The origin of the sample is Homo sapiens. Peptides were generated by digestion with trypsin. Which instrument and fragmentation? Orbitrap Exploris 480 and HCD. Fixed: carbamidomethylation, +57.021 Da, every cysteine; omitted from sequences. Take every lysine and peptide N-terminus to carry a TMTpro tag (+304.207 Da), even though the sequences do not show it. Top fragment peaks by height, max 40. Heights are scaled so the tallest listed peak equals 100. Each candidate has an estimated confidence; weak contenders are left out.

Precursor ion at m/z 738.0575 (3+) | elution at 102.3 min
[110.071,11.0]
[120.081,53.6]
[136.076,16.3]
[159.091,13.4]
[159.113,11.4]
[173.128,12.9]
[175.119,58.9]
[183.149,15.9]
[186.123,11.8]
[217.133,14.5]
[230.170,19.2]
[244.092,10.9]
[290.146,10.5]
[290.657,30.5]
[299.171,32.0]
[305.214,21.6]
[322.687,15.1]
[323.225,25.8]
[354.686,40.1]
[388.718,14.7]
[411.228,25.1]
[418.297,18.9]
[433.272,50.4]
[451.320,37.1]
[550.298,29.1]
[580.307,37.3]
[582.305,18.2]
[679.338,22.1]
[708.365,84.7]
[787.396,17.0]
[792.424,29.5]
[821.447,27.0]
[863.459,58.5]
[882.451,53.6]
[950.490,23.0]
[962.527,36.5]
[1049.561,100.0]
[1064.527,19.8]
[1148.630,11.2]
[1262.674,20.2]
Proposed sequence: QM(+15.99)QLENVSVALEFLDR (almost certain, 99%)
Mods: oxidation on M2
Precursor mass error: -1.1 ppm
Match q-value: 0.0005
Observed mass: 2211.151 Da
Fragment annotation:
[110.071,11.0] [?]
[120.081,53.6] [Imm-F]
[136.076,16.3] [?]
[159.091,13.4] [?]
[159.113,11.4] [?]
[173.128,12.9] [?]
[175.119,58.9] [y1]
[183.149,15.9] [?]
[186.123,11.8] [?]
[217.133,14.5] [?]
[230.170,19.2] [?]
[244.092,10.9] [EN internal]
[290.146,10.5] [y2]
[290.657,30.5] [?]
[299.171,32.0] [?]
[305.214,21.6] [whole tag]
[322.687,15.1] [?]
[323.225,25.8] [?]
[354.686,40.1] [?]
[388.718,14.7] [?]
[411.228,25.1] [?]
[418.297,18.9] [?]
[433.272,50.4] [b1]
[451.320,37.1] [?]
[550.298,29.1] [y4]
[580.307,37.3] [b2]
[582.305,18.2] [?]
[679.338,22.1] [y5]
[708.365,84.7] [b3]
[787.396,17.0] [?]
[792.424,29.5] [y6]
[821.447,27.0] [b4]
[863.459,58.5] [y7]
[882.451,53.6] [?]
[950.490,23.0] [b5]
[962.527,36.5] [y8]
[1049.561,100.0] [y9]
[1064.527,19.8] [b6]
[1148.630,11.2] [y10]
[1262.674,20.2] [y11]